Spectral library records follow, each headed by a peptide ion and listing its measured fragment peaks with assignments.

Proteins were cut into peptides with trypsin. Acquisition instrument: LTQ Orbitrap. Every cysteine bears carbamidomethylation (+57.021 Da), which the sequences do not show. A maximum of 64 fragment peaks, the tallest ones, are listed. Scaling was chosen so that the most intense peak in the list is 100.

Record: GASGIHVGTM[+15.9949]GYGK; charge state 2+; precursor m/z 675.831
110.071 [29] (immonium H)
129.103 [40] (y1-H2O)
130.087 [19] (y1-NH3)
136.076 [26] (immonium Y)
147.113 [26] (y1)
186.125 [19] (y2-H2O)
187.110 [12] (y2-NH3)
197.130 [11]
204.134 [73] (y2)
209.140 [23] (internal HV-CO)
237.135 [21] (internal HV)
244.131 [61]
255.106 [45] (b4-H2O)
272.173 [11]
273.118 [31] (b4)
340.198 [11]
341.186 [11]
358.212 [38] (a5)
367.203 [24] (y3)
386.207 [13] (b5)
395.203 [16] (internal SGIH)
416.196 [12]
424.225 [29] (y4)
451.231 [45] (y9-CH4SO(2+))
478.250 [15]
483.232 [44] (y9(2+))
483.727 [20] (b11-H2O(2+))
495.269 [43] (a6)
505.256 [20] (b6-H2O)
507.257 [18] (y5-CH4SO)
523.266 [86] (b6)
565.263 [21] (b12-H2O(2+))
579.802 [24] (y12-CH4SO(2+))
580.294 [18]
594.338 [56] (a7)
608.315 [13]
611.792 [11] (y12(2+))
622.337 [60] (b7)
623.333 [13]
632.425 [41]
634.828 [15]
643.830 [100] (precursor-CH4SO(2+))
647.315 [13] (y13(2+))
658.362 [18]
665.325 [100] (y7-CH4SO)
672.308 [13] (y6)
729.324 [71] (y7)
764.393 [63] (y8-CH4SO)
780.429 [11]
828.395 [64] (y8)
829.412 [16]
901.459 [94] (y9-CH4SO)
902.448 [32]
920.469 [24]
965.454 [74] (y9)
984.451 [27] (b11)
1055.528 [11]
1071.570 [11]
1078.557 [11]
1083.509 [14]
1119.511 [11]
1140.555 [15]
1147.520 [12] (b12)
1158.592 [15] (y12-CH4SO)
Confidence: firm

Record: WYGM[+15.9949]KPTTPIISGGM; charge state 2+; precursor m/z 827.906
117.362 [15]
119.732 [12]
129.103 [18]
136.077 [13] (immonium Y)
150.059 [78] (y1)
159.092 [71] (immonium W)
183.150 [69] (internal PI-CO)
202.082 [46] (internal SGG)
207.079 [100] (y2)
211.145 [87] (internal PI)
250.123 [19]
260.109 [20]
264.101 [44] (y3)
277.139 [21]
282.147 [22]
305.130 [65]
322.155 [81] (a2)
333.129 [27] (y4-H2O)
350.151 [30] (b2)
351.139 [57] (y4)
353.190 [19]
464.224 [29] (y5)
531.256 [31]
638.385 [38]
809.389 [37]
842.439 [24]
917.469 [33]
963.469 [21]
981.444 [23] (b8)
1127.575 [22]
1128.587 [38]
1191.593 [36] (b10)
1619.796 [23]
Confidence: firm

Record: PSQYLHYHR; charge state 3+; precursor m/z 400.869
110.072 [56] (immonium H)
115.086 [5]
116.071 [6]
120.081 [20]
129.102 [9]
136.076 [34] (immonium Y)
147.113 [6]
155.084 [7]
157.097 [14] (a2)
158.093 [13] (y1-NH3)
166.061 [6]
175.119 [100] (y1)
181.061 [19]
185.093 [6] (b2)
199.071 [9]
216.098 [78] (internal SQ)
223.155 [5] (internal LH-CO)
233.167 [13]
246.125 [6]
247.107 [10]
249.160 [7]
251.152 [11] (internal LH)
252.147 [16]
254.151 [6]
264.136 [8]
273.134 [14] (internal HY-CO)
274.128 [6]
277.139 [8]
278.127 [5]
285.162 [12]
294.168 [6] (y2-H2O)
295.147 [31] (y2-NH3)
301.130 [31] (internal HY)
302.128 [7]
306.654 [30] (y4(2+))
312.179 [41] (y2)
313.153 [25] (b3)
330.185 [17]
379.161 [18] (internal SQY)
383.205 [5]
414.211 [20]
418.995 [28]
420.177 [13]
448.219 [8]
458.217 [18] (y3-NH3)
475.242 [88] (y3)
476.239 [29]
497.251 [6]
500.247 [7] (y7-NH3(2+))
521.283 [5]
525.255 [6]
546.288 [8]
549.281 [6]
552.278 [8] (y8(2+))
577.269 [7]
595.273 [12] (y4-NH3)
612.302 [90] (y4)
629.318 [6]
659.371 [7]
708.353 [5] (b6-H2O)
725.388 [47] (y5)
871.428 [6] (y6-NH3)
888.447 [49] (y6)
890.467 [6]
Confidence: firm